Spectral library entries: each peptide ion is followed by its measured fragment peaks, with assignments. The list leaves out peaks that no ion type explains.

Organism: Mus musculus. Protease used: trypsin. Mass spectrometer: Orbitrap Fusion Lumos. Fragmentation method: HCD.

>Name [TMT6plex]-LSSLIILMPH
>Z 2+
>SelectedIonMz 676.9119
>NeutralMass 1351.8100
110.071	3% = immonium H
156.077	35% = y1
199.180	1% = internal LI-28
201.123	3% = internal SL
227.175	2% = internal LI
230.170	22% = whole tag
235.119	48% = y2-18
253.129	38% = y2
315.259	4% = a1
343.254	8% = b1
401.239	1% = internal SSLI
430.286	6% = b2
489.323	3% = a3
499.308	4% = b3-18
517.318	21% = b3
602.407	13% = a4
612.392	6% = b4-18
630.402	61% = b4
715.491	8% = a5
725.476	1% = b5-18
743.486	100% = b5
828.573	5% = a6
856.569	58% = b6
941.655	2% = a7
969.653	17% = b7
Probability correct: 99%

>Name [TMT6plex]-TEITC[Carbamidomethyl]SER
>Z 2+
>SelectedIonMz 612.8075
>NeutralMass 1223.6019
158.092	14% = y1-17
175.119	100% = y1
230.170	83% = whole tag
303.223	16% = a1
304.162	11% = y2
331.217	29% = b1
374.166	17% = y3-17
391.193	8% = y3
432.265	16% = a2
460.260	81% = b2
545.349	14% = a3
551.224	10% = y4
573.344	62% = b3
603.803	27% = p-18^2
604.298	13% = p-17^2
652.271	23% = y5
656.380	16% = b4-18
674.391	51% = b4
765.352	38% = y6
806.425	19% = a5
834.421	31% = b5
893.458	11% = a6
894.398	40% = y7
903.443	17% = b6-18
921.451	28% = b6
Probability correct: 99%